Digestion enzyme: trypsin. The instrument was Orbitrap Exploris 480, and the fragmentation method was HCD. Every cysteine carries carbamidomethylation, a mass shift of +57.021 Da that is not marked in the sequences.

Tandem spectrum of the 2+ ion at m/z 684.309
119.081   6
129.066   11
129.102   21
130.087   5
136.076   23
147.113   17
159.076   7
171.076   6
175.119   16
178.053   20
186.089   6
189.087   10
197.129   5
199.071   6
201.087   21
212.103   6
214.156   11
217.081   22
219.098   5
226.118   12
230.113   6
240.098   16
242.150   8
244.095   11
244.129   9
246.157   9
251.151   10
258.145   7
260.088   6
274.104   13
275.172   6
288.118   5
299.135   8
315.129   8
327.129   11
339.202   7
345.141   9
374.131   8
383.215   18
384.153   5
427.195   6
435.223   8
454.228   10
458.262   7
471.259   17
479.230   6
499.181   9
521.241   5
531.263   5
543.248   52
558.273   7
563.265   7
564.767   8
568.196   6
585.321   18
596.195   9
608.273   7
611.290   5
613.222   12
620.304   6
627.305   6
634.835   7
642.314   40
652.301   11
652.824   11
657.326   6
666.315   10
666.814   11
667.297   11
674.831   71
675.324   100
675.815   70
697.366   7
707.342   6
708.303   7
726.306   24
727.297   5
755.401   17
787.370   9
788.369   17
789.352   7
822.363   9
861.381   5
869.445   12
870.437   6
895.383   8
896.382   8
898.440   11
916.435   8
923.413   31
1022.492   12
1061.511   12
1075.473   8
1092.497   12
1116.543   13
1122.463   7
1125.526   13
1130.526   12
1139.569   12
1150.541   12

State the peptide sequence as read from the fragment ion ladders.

For the precursor at m/z 684.309 in charge state 2+, the neutral mass is 1366.603 Da.

In the y series, reading runs from the C-terminus and begins at water plus a proton (19.018):
y1 175.119: +156.101 = R
y2 246.157: +71.038 = A
y3 383.215: +137.058 = H
y4 543.248: +160.033 = C(+57.02)
y5 642.314: +99.066 = V
y6 755.401: +113.087 = L/I
y7 869.445: +114.044 = N
What remains between the final y ion and the whole peptide (MH+)? 498.17 = a gap that this step does not resolve

The b series is read from the N-terminus and starts from a proton (1.007):
b? 240.098: +239.091 = a gap that this step does not resolve
b? 327.129: +87.031 = S
b? 384.153: +57.024 = G
b? 499.181: +115.028 = D
b? 613.222: +114.041 = N
b? 726.306: +113.084 = L/I
b? 1122.463: +396.157 = a gap that this step does not resolve
How far from the last b ion to MH+ minus water? 227.14 = a gap that fits A + R, or L/I + N, or Q + V (order open)

Combined: (239.091 Da)SGDNLVCHAR. These steps give only the mass of each gap. I and L are not distinguished.

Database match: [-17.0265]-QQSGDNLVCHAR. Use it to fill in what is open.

The gap of 239.091 is [-17.0265]-QQ, calculated 239.091.
Total: 1366.605 Da calculated, 1366.603 Da from the precursor.

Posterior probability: 99%
Assigned peaks:
175.119: y1+
246.157: y2+
383.215: y3+
543.248: y4+
642.314: y5+
755.401: y6+
869.445: y7+
435.223: y7++
521.241: y9++
564.767: y10++
240.098: b2+
327.129: b3+
384.153: b4+
499.181: b5+
613.222: b6+
726.306: b7+
1122.463: b10+
596.195: b6-NH3+
708.303: b7-H2O+
212.103: a2+
299.135: a3+
260.088: internal-SGD
374.131: internal-SGDN